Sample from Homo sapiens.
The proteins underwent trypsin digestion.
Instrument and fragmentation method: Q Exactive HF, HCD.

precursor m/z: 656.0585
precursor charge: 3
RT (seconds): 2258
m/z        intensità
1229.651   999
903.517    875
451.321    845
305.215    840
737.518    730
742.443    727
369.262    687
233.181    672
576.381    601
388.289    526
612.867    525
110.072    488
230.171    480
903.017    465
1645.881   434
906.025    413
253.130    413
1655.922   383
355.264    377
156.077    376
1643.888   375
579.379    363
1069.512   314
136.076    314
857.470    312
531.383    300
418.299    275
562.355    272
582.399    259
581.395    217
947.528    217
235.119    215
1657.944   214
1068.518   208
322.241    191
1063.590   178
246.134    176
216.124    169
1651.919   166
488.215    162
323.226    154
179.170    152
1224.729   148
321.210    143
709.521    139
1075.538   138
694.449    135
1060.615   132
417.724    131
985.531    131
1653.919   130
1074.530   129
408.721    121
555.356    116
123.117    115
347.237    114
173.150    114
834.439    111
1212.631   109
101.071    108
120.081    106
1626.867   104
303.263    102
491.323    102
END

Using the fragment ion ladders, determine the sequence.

The precursor has m/z 656.0585 and charge 3+, which gives a neutral mass of 1965.154 Da.

y series, C-terminal residue first, counted from water plus a proton (19.018):
y1 451.321: +432.303 = K(+304.21)
y2 579.379: +128.058 = Q
y3 742.443: +163.064 = Y
y4 857.470: +115.027 = D
y5 985.531: +128.061 = Q
y7 1229.651: +244.120 = a gap consistent with F + P, or L/I + M
Remaining mass between the last y ion and MH+: 736.51 = K(+304.21) with the terminal +304.21

b series, reading in from the N-terminus, initial value a proton (1.007):
b1 737.518: +736.511 = K(+304.21) with the terminal +304.21
b 1224.729: +487.211 = a gap, left open
Final b -> MH+ less water: 723.42 = a gap, left open

Together the steps give [+304.2071]-K[+304.2071][244.120]QDYQK[+304.2071], with each open stretch written as its mass.

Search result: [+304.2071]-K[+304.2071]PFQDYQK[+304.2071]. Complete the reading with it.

244.120 Da is PF, whose residues add up to 244.121.
Calculated mass 1965.151 Da; observed 1965.154 Da.

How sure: secure
Interpreted peaks:
- Q immonium, 101.071
- F immonium, 120.081
- Y immonium, 136.076
- intact tag, 305.215
- b1^2, 369.262
- y1, 451.321
- int PFQD, 488.215
- b3^2, 491.323
- b4^2, 555.356
- y2-NH3, 562.355
- y2, 579.379
- b5^2, 612.867
- a1, 709.521
- b1, 737.518
- y3, 742.443
- y4, 857.470
- y5, 985.531
- y7-NH3, 1212.631
- b5, 1224.729
- y7, 1229.651